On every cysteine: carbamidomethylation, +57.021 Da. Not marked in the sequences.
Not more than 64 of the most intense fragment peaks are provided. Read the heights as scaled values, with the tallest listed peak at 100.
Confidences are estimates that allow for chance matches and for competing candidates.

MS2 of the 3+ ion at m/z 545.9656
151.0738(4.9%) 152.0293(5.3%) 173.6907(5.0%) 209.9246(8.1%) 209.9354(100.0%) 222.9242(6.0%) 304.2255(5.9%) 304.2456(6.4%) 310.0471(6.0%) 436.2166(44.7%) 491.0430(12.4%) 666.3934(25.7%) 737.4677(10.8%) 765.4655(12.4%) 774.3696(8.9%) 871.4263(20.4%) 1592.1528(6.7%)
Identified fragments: y7 774.3696; y8 871.4263; y8^2 436.2166; b6 666.3934; b7 765.4655; a7 737.4677
Top candidate: RIAEPVVPPQDTASR
Match probability: 60%
Precursor neutral mass: 1634.875 Da

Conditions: The specimen is from Synechocystis sp. PCC 6803 substr. GT-I. Sample conditions: strain: PCC 6803 substrain GT-I; material: cells; medium: BG-11; setting: turbidostat photobioreactor, artificial day-night light regime, 7% CO2. Protease for the digest: trypsin. Measured on Q Exactive HF (HCD).